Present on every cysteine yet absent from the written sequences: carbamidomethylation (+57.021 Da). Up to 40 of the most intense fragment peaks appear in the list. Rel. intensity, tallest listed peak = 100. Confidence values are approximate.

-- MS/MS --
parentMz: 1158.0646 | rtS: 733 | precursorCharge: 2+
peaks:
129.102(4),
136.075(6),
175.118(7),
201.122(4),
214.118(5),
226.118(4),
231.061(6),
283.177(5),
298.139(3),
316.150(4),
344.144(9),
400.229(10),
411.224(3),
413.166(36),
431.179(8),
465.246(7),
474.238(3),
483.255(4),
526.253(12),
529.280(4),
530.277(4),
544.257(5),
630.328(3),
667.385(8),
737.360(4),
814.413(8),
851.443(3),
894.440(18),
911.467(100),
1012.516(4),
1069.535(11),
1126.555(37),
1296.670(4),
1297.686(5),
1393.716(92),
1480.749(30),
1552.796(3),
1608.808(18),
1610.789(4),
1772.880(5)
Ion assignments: y1+ +R at 175.12 | y5+ at 630.33 | y7+ +PS at 814.41 | y8+ +P at 911.47 | y9+ +T at 1012.52 | y10+ +G at 1069.54 | y11+ +G at 1126.56 | y13+ +GL at 1296.67 | y14+ +P at 1393.72 | y15+ +S at 1480.75 | y17+ +GA at 1608.81 | b2+ +DD at 231.06 | b3+ +L at 344.14 | b4+ +S at 431.18 | b5+ +L at 544.26 | y8-NH3+ at 894.44 | b4-H2O+ at 413.17 | b5-H2O+ at 526.25 | a3+ at 316.15 | internal-LS at 201.12 | internal-NV at 214.12 | internal-PGLGGT at 483.26 | imm. Y at 136.08
Hits:
1. DDLSLYGASPGLGGTPPSQNNVR (0.99)
PTMs: none
Formula: C98H155N29O36
Intensity explained: 85%
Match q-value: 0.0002
Neutral mass: 2314.115 Da

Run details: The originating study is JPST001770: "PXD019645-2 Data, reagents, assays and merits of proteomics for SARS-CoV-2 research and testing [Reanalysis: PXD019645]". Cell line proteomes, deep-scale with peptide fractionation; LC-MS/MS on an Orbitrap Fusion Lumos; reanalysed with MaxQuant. The digest was prepared with trypsin. For these measurements the instrument was Orbitrap Fusion Lumos.